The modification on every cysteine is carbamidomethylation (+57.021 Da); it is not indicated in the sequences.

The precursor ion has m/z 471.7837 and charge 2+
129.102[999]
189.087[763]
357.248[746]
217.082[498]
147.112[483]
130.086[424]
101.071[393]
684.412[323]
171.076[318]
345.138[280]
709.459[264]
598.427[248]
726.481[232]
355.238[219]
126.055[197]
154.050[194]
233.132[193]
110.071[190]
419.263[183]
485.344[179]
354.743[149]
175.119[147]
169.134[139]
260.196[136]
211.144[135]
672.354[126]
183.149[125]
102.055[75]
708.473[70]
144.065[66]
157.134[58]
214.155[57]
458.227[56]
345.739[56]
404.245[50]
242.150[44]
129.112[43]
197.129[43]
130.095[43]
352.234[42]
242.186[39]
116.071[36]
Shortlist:
1) SEQLKPLK	confident
PTMs: none; Mass error: -1.8 ppm; Backbone bonds with an ion: 6 of 7; Source protein: Ephrin type-A receptor 2 (EPHA2, P29317); Residues: 579-586; Neutral mass: 941.553 Da; Residues whose order the peaks leave open: S1-E2
Annotation: 101.07 = imm(Q), 102.06 = imm(E), 129.10 = y1-H2O, 130.09 = y1-NH3, 147.11 = y1, 183.15 = internal PL-CO, 189.09 = a2, 211.14 = internal PL, 214.16 = internal QL-CO, 217.08 = b2, 242.15 = internal QL, 242.19 = y2-H2O, 260.20 = y2, 345.14 = b3, 355.24 = y6-NH3++, 357.25 = y3, 419.26 = y7-H2O++, 458.23 = b4, 485.34 = y4, 598.43 = y5, 709.46 = y6-NH3, 726.48 = y6

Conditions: organism=Homo sapiens. Experimental condition: strain: 5-8F nasopharyngeal carcinoma cell line; material: cell lysate; health: nasopharyngeal carcinoma; extract: anti-EphA2 co-immunoprecipitate, SDS-PAGE in-gel tryptic digest. Peptides were generated by digestion with trypsin. MS instrument: Q Exactive | fragmentation: HCD.